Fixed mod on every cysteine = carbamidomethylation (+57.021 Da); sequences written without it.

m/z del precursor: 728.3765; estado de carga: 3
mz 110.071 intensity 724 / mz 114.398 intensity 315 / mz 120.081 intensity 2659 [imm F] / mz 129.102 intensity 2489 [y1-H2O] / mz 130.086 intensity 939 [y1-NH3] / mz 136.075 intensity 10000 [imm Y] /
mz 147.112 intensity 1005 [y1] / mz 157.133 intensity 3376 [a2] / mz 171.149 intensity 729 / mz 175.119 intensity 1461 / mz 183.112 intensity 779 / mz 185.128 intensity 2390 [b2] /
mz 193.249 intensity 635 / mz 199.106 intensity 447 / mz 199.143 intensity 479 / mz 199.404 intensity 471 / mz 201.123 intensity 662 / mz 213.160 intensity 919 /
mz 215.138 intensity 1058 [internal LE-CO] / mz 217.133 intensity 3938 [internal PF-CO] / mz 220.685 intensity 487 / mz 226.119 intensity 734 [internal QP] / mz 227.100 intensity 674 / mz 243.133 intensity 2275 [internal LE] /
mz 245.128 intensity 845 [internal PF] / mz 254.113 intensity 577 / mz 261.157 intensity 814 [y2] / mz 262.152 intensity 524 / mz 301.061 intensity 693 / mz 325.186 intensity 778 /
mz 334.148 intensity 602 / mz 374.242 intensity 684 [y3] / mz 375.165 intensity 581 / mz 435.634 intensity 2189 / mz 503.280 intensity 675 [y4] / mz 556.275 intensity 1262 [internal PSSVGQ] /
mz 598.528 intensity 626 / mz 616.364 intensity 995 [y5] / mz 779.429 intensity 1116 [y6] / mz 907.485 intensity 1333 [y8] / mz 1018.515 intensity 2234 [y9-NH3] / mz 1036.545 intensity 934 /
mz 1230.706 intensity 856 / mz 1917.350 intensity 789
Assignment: ALYPSSVGQPFQGAYLEINK selected as M+1
Estimated probability: 85%
Other candidates: other 15%
PTMs: none
Monoisotopic mass: 2181.1106 Da
Explained intensity: 69%
From protein: Unconventional myosin-Ib (MYO1B, O43795)
Location: 953-972
Protein's organism: Homo sapiens
Neutral mass: 2182.108 Da (M+1 peak)
Stretches of unproven order: A1-L2, Y3-Q12, G13-A14

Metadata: Organism of origin: Homo sapiens. Protease for the digest: trypsin. The experiment used HCD for fragmentation.